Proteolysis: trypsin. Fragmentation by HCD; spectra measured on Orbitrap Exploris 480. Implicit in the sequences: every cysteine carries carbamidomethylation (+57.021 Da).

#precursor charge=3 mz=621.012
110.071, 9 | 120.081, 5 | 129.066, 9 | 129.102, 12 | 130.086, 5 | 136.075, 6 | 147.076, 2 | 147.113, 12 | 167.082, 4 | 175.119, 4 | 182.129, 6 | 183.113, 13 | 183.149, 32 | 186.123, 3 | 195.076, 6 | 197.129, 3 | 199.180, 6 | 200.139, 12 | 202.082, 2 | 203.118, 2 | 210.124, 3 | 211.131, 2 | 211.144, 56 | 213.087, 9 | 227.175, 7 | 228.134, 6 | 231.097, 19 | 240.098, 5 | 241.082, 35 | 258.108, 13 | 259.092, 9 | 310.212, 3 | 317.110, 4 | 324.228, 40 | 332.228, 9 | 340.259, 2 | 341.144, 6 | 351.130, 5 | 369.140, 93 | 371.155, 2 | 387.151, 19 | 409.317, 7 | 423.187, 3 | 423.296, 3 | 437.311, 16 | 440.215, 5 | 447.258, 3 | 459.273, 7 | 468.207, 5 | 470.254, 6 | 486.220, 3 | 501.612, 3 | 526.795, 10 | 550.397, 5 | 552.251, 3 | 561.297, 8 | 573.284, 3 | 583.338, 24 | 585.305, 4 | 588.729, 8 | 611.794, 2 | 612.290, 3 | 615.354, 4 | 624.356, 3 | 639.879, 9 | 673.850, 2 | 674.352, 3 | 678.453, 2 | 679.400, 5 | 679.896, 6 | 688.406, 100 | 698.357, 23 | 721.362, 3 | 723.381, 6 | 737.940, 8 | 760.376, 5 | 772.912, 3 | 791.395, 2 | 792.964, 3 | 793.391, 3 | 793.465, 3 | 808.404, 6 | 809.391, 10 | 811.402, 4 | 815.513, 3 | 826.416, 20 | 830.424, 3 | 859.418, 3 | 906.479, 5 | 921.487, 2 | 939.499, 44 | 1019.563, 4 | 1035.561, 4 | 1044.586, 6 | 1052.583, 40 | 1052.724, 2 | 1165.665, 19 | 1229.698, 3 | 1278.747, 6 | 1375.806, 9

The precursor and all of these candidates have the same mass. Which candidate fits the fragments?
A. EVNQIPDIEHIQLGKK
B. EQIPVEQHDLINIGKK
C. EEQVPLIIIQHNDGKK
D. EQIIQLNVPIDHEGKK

The answer is C. b and y ions matched: 2 for A, 5 for B, 20 for C and 3 for D.

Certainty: 0.99
Peak assignments:
* 110.071 = imm H
* 129.102 = y1-H2O
* 130.086 = y1-NH3
* 147.113 = y1
* 183.149 = internal PL-CO
* 186.123 = internal GK
* 197.129 = internal VP
* 199.180 = internal LI-CO
* 200.139 = internal QV-CO
* 211.144 = internal PL
* 227.175 = internal LI
* 228.134 = internal QV
* 231.097 = a2
* 240.098 = internal EQ-H2O
* 241.082 = b2-H2O
* 258.108 = internal EQ
* 259.092 = b2
* 310.212 = internal VPL
* 324.228 = internal PLI
* 332.228 = y3
* 340.259 = internal LII
* 369.140 = b3-H2O
* 387.151 = b3
* 423.296 = internal VPLI
* 437.311 = internal PLII
* 447.258 = y4
* 468.207 = b4-H2O
* 470.254 = y8++
* 486.220 = b4
* 526.795 = y9++
* 550.397 = internal PLIII
* 561.297 = y5
* 583.338 = y10++
* 639.879 = y11++
* 678.453 = internal PLIIIQ
* 679.400 = y12-H2O++
* 679.896 = y12-NH3++
* 688.406 = y12++
* 698.357 = y6
* 737.940 = y13++
* 792.964 = y14-H2O++
* 793.465 = y14-H2O++ M+1
* 808.404 = y7-H2O
* 809.391 = y7-NH3
* 826.416 = y7
* 921.487 = y8-H2O
* 939.499 = y8
* 1035.561 = y9-NH3
* 1052.583 = y9
* 1165.665 = y10
* 1278.747 = y11
* 1375.806 = y12